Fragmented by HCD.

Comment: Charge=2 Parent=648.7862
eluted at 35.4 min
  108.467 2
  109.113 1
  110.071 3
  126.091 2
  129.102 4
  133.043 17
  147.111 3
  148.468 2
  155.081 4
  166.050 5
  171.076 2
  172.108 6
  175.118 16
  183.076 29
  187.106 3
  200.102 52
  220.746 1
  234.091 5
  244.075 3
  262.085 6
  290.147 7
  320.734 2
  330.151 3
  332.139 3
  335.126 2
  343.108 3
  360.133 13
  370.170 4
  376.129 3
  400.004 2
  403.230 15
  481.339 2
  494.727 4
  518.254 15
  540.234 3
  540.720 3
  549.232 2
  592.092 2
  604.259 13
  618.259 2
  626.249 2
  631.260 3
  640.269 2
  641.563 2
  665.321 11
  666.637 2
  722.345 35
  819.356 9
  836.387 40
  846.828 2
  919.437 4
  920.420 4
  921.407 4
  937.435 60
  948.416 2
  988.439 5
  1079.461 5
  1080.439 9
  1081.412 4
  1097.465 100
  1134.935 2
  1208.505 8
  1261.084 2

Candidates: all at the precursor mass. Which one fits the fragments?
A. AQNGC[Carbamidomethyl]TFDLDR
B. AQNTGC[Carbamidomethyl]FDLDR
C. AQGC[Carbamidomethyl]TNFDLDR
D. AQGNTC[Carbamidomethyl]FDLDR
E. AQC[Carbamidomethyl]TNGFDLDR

It's E: AQC[Carbamidomethyl]TNGFDLDR. Matching b and y ions: 8 for A, 8 for B, 8 for C, 8 for D and 12 for E.

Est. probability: 0.99
Peak labels: 175.118: y(1), 290.147: y(2), 403.230: y(3), 518.254: y(4), 665.321: y(5), 722.345: y(6), 836.387: y(7), 937.435: y(8), 1097.465: y(9), 549.232: y(9)++, 200.102: b(2), 360.133: b(3), 819.356: y(7)-NH3, 1079.461: y(9)-H2O, 1080.439: y(9)-NH3, 540.234: y(9)-H2O++, 540.720: y(9)-NH3++, 1208.505: y(10)-NH3, 604.259: y(10)-H2O++, 183.076: b(2)-NH3, 343.108: b(3)-NH3, 172.108: a(2), 332.139: a(3), 640.269: prec-NH3++, 234.091: internal C[Carbamidomethyl]T-CO, 244.075: internal C[Carbamidomethyl]T-H2O, 262.085: internal C[Carbamidomethyl]T, 376.129: internal C[Carbamidomethyl]TN, 133.043: imm(C(cam))